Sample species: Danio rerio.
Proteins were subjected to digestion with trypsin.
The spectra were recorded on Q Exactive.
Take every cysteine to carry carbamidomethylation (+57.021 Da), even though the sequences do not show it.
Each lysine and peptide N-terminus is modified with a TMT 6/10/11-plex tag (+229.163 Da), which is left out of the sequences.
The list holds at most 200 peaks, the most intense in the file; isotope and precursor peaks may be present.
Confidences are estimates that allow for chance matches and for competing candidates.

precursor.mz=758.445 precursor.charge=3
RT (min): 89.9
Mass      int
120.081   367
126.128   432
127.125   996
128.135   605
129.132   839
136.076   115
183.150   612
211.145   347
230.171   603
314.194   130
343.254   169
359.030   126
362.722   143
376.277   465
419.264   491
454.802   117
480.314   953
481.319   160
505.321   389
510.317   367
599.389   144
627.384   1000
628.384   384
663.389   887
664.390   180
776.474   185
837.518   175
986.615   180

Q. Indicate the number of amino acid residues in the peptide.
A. 16 residues.

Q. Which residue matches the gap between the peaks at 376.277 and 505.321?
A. They sit 129.044 apart, and that matches glutamate (E) (residue mass 129.043).

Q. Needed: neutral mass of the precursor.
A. Using (m/z − 1.00728) × 3, the mass is 2272.313 Da.

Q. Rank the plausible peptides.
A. IHFPLVTYSPIISAEK, 0.99

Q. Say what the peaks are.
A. 120.08 imm(F), 126.13 tag reporter, 127.13 tag reporter, 128.14 tag reporter, 129.13 tag reporter, 136.08 imm(Y), 183.15 internal PL-28, 211.15 internal PL, 230.17 tag ion, 314.19 b3^2, 343.25 b1, 362.72 b4^2, 376.28 y1, 419.26 b5^2, 480.31 b2, 481.32 b2 iso1, 505.32 y2, 510.32 b7-18^2, 599.39 a3, 627.38 b3, 628.38 b3 iso1, 663.39 y4, 664.39 y4 iso1, 776.47 y5, 837.52 b5, 986.62 y7

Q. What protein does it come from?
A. Tubulin, alpha 4 like isoform X1 (tuba4l, A0AC58H0C5), residues 271 to 286; it is shared, with other genes numbering 1.

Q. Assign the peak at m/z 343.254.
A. Peak at m/z 343.254, assigned b1: the first residue (I), charge 1+.